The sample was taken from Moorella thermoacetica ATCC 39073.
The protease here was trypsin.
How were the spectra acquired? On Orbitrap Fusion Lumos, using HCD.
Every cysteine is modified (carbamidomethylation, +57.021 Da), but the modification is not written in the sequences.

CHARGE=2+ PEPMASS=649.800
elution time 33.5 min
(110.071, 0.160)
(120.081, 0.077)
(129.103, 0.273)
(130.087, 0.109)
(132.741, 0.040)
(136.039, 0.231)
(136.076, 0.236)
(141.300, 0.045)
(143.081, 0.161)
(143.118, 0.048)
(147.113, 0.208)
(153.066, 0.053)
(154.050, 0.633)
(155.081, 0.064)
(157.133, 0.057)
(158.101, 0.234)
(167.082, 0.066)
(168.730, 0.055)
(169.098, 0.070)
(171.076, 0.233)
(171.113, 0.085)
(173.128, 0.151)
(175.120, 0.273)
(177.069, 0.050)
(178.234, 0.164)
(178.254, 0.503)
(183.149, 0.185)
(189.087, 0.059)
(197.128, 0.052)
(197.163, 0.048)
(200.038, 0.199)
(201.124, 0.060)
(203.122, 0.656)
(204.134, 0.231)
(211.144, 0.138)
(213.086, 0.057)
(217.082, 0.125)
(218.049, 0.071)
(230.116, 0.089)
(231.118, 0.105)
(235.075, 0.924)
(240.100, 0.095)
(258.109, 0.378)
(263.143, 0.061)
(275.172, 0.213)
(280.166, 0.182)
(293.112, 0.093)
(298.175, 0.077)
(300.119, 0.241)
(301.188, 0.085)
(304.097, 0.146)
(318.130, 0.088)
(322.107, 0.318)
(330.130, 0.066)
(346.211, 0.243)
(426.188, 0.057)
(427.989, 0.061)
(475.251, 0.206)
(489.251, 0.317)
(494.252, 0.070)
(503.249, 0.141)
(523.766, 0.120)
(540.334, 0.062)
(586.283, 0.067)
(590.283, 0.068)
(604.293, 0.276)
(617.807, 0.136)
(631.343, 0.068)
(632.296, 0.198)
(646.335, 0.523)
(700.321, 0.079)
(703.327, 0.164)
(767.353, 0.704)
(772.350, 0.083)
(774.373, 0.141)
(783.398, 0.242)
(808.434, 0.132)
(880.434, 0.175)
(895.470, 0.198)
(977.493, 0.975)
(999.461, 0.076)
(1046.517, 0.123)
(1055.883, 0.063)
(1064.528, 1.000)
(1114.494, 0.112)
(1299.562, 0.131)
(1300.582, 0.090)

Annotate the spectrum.
129.103 y1-H2O
130.087 y1-NH3
136.076 Imm-Y
143.081 int AA
147.113 y1
171.076 b2-CH4SO
183.149 int PL-CO
204.134 y2
211.144 int PL
235.075 b2
258.109 b3-CH4SO
275.172 y3
280.166 int SPL-H2O
293.112 int YE
298.175 int SPL
304.097 b3-H2O
322.107 b3
330.130 int EEA
346.211 y4
475.251 y5
489.251 y9++
503.249 int PLYE
523.766 y10-H2O++
586.283 y6-H2O
604.293 y6
632.296 int PLYEE
703.327 int PLYEEA
767.353 y7
880.434 y8
977.493 y9
1046.517 y10-H2O
1064.528 y10

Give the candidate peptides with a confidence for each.
1) SM[Oxidation]SPLYEEAAGK (0.99)

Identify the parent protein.
Cysteine desulfurase IscS (iscS, Q2RHY5), residues 380 to 391; number of other genes with the same peptide: 2.

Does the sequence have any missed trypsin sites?
Zero missed sites.

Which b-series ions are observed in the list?
b2 and b3.